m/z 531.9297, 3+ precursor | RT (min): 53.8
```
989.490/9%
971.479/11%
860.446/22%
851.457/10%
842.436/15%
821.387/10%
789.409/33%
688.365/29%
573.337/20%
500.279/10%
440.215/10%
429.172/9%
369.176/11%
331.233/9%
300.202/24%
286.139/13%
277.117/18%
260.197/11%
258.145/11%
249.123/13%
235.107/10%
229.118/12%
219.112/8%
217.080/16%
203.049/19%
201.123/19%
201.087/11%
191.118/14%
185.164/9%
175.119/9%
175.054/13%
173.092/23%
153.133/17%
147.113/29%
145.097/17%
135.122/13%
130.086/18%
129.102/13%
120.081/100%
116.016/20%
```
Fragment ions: 120.081 F immonium, 129.102 y1-H2O+, 130.086 y1-NH3+, 145.097 int(TA-CO), 147.113 y1+, 173.092 int(TA), 191.118 int(AF-CO), 201.087 int(EA), 217.080 int(TD), 219.112 int(AF), 249.123 int(FE-CO), 258.145 a3+, 260.197 y2+, 277.117 int(FE), 286.139 b3+, 331.233 y3+, 369.176 b4-H2O+, 429.172 int(DNQA), 440.215 b5-H2O+, 573.337 y5+, 688.365 y6+, 789.409 y7+, 842.436 y8-H2O+, 860.446 y8+, 971.479 y9-H2O+, 989.490 y9+
Leading candidate: DGLTAFEATDNQAIK
Match probability: 99%
Other candidates: n/a
Mods: none; Formula: C68H108N18O26; Error: -0.6 ppm; Share of listed intensity explained: 72%; Species: Homo sapiens; Precursor neutral mass: 1592.767 Da; Residues whose order the peaks leave open: D1-L3, T4-F6, N11-Q12

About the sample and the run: Biological source: Homo sapiens. Experimental condition: strain: HCA2-hTert; material: primary fibroblasts; genotype: ATG7 knockout; treatment: heavy SILAC labeling (13C6 Arg, 13C6 Lys); time: 2 days of labeling; medium: SILAC MEM with 15% dialyzed FBS; setting: confluent quiescent culture. Tandem mass spectra were obtained by HCD.